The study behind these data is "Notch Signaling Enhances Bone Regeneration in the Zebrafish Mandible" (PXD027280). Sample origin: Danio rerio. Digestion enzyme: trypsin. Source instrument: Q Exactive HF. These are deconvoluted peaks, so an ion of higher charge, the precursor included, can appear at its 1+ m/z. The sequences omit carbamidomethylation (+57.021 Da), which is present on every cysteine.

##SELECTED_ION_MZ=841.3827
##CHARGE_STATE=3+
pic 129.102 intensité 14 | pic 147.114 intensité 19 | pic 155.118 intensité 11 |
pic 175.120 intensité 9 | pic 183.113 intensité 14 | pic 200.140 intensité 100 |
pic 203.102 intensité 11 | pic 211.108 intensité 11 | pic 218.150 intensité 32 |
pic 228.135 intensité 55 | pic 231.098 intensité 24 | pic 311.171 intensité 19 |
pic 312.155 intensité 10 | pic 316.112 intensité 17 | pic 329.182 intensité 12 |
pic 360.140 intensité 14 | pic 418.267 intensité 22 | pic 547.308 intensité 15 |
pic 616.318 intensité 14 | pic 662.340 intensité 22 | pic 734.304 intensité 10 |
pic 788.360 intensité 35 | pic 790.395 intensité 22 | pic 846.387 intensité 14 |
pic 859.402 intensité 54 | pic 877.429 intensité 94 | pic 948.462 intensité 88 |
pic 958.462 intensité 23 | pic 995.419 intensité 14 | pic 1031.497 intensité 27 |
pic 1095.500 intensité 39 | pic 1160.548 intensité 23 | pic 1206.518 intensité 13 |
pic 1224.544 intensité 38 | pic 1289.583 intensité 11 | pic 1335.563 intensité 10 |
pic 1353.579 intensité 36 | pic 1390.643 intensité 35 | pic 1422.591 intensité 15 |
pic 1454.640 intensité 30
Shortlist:
1. APQVDMHSEPASGDAAVAGDQGAGQR	90%
Formula: C101H160N34O40S
Calculated mass: 2521.1252 Da
Precursor mass error: +0.4 ppm
Explained intensity: 16%
Cleavages seen: 7 of 25
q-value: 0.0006
Order not fixed by the main ion series: A1-E9, P10-D14, G19-D20, Q21-Q25
Identified fragments:
175.120 y1
616.318 y6
788.360 y8
859.402 y9
958.462 y10
995.419 b9
1422.591 b14
1289.583 b13-H2O